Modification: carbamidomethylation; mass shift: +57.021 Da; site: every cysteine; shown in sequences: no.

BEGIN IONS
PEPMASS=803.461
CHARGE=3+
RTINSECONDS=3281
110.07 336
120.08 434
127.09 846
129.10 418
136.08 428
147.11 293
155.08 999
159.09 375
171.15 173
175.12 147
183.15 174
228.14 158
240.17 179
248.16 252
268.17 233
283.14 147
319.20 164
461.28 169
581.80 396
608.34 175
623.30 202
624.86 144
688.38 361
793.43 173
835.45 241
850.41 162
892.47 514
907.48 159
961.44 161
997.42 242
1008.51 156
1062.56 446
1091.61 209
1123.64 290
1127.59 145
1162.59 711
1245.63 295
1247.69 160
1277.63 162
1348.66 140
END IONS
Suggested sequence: VVSTRPSPPLGVGVGLGFGAASVAGR (confidence 0.90)
Modifications: none
Formula: C107H178N32O31
Calculated mass: 2407.3336 Da
Share of listed intensity explained: 25%
Bond coverage: 6 of 25
Measured neutral mass: 2407.361 Da
Labelled peaks: 175.12 = y1 | 688.38 = y8 | 835.45 = y9 | 892.47 = y10 | 1062.56 = y12 | 1091.61 = b11 | 268.17 = b3-H2O | 171.15 = a2 | 228.14 = internal GLG | 120.08 = imm F

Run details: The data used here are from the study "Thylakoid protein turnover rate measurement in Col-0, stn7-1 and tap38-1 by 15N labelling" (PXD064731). The sample is from Arabidopsis thaliana. The peptides result from digestion with trypsin. Acquisition: HCD on Orbitrap Exploris 240.